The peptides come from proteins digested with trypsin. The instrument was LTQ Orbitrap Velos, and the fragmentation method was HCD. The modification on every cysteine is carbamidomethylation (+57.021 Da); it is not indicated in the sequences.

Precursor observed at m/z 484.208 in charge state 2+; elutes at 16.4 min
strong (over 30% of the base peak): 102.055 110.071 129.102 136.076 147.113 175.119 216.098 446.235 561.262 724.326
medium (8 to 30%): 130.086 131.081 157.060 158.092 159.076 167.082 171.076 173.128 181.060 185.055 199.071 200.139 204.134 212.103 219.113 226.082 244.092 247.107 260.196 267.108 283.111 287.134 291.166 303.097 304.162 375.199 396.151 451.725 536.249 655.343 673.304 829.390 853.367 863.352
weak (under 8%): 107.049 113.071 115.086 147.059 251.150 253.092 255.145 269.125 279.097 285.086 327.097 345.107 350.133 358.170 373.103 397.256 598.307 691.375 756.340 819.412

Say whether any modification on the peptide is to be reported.
No, there is none to report.

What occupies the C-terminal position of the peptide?
The residue is arginine (R).

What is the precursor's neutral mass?
966.401 Da [(m/z − 1.00728) × 2].

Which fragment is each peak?
y1+ +R: 175.119
y2+ +E: 304.162
y3+ +A: 375.199
y4+ +A: 446.235
y5+ +D: 561.262
y6+ +Y: 724.326
y7+ +E: 853.367
b2+ +NE: 244.092
y1-NH3+: 158.092
y2-NH3+: 287.134
y3-NH3+: 358.170
b2-H2O+: 226.082
a2+: 216.098
YD internal: 279.097
YDA internal: 350.133
E immonium: 102.055
Y immonium: 136.076

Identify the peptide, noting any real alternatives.
1. NEYDAAER (confident, 99%)

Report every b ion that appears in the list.
b2.

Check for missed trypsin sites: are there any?
None were missed.

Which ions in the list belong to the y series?
y1, y2, y3, y4, y5, y6 and y7.

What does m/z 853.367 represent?
The signal at m/z 853.367 corresponds to y7+, namely the last 7 residues (EYDAAER), charge 1+.